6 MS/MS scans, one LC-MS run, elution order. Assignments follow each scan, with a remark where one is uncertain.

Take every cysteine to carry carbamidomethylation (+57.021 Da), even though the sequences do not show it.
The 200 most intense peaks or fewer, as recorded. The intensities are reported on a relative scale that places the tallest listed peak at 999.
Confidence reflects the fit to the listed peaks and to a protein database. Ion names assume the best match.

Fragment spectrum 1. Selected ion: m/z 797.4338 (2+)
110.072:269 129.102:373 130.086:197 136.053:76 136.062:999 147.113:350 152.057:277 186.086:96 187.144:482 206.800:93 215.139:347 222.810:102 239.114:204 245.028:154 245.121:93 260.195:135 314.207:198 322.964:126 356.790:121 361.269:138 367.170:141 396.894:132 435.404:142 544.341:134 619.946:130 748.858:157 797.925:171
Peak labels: 147.113 y1, 260.195 y2, 544.341 y5, 215.139 b2, 314.207 b3, 129.102 y1-18, 130.086 y1-17, 187.144 a2, 367.170 int(THQ), 110.072 H immonium
Proposed peptides:
1) TLVTHQTGPDGQVIK: very likely
Modifications: none
Calculated monoisotopic mass: 1592.8522 Da
Precursor mass error: +0.5 ppm
Explained intensity: 45%
Stretches of unproven order: T1-L2, T4-D10, G11-V13

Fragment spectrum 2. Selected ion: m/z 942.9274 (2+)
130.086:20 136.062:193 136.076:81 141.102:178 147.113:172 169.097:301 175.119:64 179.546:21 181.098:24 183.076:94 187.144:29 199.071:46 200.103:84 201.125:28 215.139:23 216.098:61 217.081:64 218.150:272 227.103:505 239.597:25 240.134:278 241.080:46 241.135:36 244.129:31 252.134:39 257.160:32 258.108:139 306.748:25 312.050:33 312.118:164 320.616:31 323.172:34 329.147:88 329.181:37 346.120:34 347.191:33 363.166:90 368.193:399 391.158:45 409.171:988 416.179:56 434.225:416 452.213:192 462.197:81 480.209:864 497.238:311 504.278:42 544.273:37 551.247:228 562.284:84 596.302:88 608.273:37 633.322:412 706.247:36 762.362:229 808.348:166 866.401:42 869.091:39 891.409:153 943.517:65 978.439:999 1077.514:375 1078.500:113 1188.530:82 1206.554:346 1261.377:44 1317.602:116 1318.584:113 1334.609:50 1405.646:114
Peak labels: 147.113 y1, 218.150 y2, 347.191 y3, 434.225 y4, 562.284 y5, 633.322 y6, 762.362 y7, 891.409 y8, 978.439 y9, 1077.514 y10, 1206.554 y11, 1334.609 y12, 1405.646 y13, 183.076 b2, 312.118 b3, 409.171 b4, 480.209 b5, 551.247 b6, 808.348 b8, 130.086 y1-17, 201.125 y2-17, 329.181 y3-18, 544.273 y5-18, 1188.530 y11-18, 391.158 b4-18, 462.197 b5-18, 452.213 a5, 141.102 int(PA-28), 169.097 int(PA), 199.071 int(SE-18), 200.103 int(AQ), 216.098 int(QS), 217.081 int(SE), 227.103 int(EP), 240.134 int(PAA), 258.108 int(QE), 329.147 int(AQE), 368.193 int(PAAQ), 416.179 int(EAQS), 497.238 int(PAAQE), 596.302 int(PAAQEV)
Proposed peptides:
1) (-17.03)-QAEPAAQEVSEEAQSEAK: near certain
Modifications: cyclisation to pyroglutamate on the N-terminus
Calculated monoisotopic mass: 1883.8385 Da
Precursor mass error: +0.9 ppm
Explained intensity: 86%
Stretches of unproven order: Q1-A2

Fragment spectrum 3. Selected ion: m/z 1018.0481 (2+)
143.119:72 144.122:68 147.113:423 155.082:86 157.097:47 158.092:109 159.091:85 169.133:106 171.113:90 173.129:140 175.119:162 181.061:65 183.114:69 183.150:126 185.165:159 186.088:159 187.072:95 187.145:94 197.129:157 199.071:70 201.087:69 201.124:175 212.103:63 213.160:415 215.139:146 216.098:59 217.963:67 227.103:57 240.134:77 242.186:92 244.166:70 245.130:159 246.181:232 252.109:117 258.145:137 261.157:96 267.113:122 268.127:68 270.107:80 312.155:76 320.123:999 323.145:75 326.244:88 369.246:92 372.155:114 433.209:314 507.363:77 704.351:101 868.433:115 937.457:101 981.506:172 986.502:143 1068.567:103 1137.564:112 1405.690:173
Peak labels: 147.113 y1, 246.181 y2, 320.123 b3, 433.209 b4, 868.433 b8, 981.506 b9, 1068.567 b10, 1405.690 b13, 1137.564 b11-18, 323.145 int(AHN)
Proposed peptides:
1) DGFLLAHNISSYSLTAVVK: very likely
Modifications: none
Calculated monoisotopic mass: 2034.0786 Da
Precursor mass error: +1.5 ppm
Explained intensity: 36%
Stretches of unproven order: D1-F3, L5-N8, S11-S13, L14-V17

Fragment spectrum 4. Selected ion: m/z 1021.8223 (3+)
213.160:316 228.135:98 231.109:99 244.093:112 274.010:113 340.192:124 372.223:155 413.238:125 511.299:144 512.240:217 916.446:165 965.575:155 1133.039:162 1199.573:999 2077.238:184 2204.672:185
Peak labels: 511.299 y4, 916.446 y7, 1199.573 y10, 213.160 b2, 413.238 b4, 228.135 int(LN)
Proposed peptides:
1) VLEAMGVDYIDESEVLTPADEEFHLNK: toss-up

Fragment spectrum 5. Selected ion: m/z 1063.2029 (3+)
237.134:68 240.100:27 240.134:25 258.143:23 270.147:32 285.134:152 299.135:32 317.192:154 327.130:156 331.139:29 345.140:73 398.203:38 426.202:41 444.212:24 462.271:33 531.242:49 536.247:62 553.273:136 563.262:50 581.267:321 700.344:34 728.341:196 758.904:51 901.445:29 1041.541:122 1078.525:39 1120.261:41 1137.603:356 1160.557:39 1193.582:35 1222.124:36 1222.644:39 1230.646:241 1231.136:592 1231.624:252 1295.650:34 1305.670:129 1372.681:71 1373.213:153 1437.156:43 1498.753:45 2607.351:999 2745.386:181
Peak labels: 317.192 y3, 1137.603 y20(2+), 1230.646 y22(2+), 2607.351 y23, 1372.681 y24(2+), 345.140 b4, 444.212 b5, 581.267 b6, 728.341 b7, 531.242 b10(2+), 1041.541 y9-17, 1498.753 y13-17, 1222.124 y22-17(2+), 1295.650 y23-17(2+), 327.130 b4-18, 426.202 b5-18, 563.262 b6-18, 553.273 a6, 700.344 a7, 237.134 int(VH), 285.134 int(HF)
Proposed peptides:
1) GGTEVHFGEFGIQALEASWITNRQIEAAR: very likely
Modifications: none
Calculated monoisotopic mass: 3186.5847 Da
Precursor mass error: +0.7 ppm
Explained intensity: 64%
Stretches of unproven order: G1-E4, G8-E9, G11-E26, A27-R29

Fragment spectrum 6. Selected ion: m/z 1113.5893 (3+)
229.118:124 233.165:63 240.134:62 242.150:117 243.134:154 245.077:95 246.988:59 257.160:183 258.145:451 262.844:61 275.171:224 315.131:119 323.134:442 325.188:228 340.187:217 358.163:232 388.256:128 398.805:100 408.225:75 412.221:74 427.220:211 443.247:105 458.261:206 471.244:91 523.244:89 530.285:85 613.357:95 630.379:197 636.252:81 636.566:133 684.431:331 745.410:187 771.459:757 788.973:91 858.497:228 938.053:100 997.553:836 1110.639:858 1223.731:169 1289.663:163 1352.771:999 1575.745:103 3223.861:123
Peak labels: 275.171 y2, 388.256 y3, 630.379 y5, 745.410 y6, 858.497 y7, 458.261 b4, 684.431 b6, 771.459 b7, 997.553 b9, 1110.639 b10, 1223.731 b11, 1352.771 b12, 257.160 y2-18, 258.145 y2-17, 613.357 y5-17, 229.118 int(DI), 242.150 int(IQ), 243.134 int(EL), 245.077 int(DE), 325.188 int(PNL), 340.187 int(PEL), 358.163 int(IDE), 412.221 int(PNLS), 427.220 int(ISPE), 443.247 int(LTDI), 471.244 int(IIDE)
Proposed peptides:
1) KLTDIISPELIEPNLSGETSDDIIDELIQK: very likely
Modifications: none
Calculated monoisotopic mass: 3337.7392 Da
Precursor mass error: +2.1 ppm
Explained intensity: 79%
Stretches of unproven order: K1-D4, P8-E9, P13-I23, E26-L27, Q29-K30

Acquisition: Sample conditions: organism: Bacillus sp. The protein sample was treated with trypsin for digestion.